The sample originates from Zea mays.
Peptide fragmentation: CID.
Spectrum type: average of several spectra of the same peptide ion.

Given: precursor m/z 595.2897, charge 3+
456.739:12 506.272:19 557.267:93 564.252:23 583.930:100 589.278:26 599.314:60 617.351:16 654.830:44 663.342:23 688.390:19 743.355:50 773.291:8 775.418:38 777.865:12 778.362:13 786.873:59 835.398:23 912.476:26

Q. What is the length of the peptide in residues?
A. Its length is 16 residues.

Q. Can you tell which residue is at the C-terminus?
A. Lysine, i.e. K.

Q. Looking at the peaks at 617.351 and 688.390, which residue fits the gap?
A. Here the gap is 71.039, a match for alanine (A) with its residue mass of 71.037.

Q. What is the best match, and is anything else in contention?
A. NPSC(+57.02)QWVHSAANLATK (99%)

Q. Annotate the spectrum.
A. y15 3+ at 557.267; y11 2+ at 599.314; y14 2+ at 786.873; y13 2+ at 743.355; y12-NH3 2+ at 654.830; y8 at 775.418; p-H2O 3+ at 589.278; y9 at 912.476; y15 2+ at 835.398; y12 2+ at 663.342; y7 at 688.390; y10 2+ at 506.272; y6 at 617.351; y14-NH3 2+ at 778.362; y14-H2O 2+ at 777.865; y9 2+ at 456.739; b6 at 773.291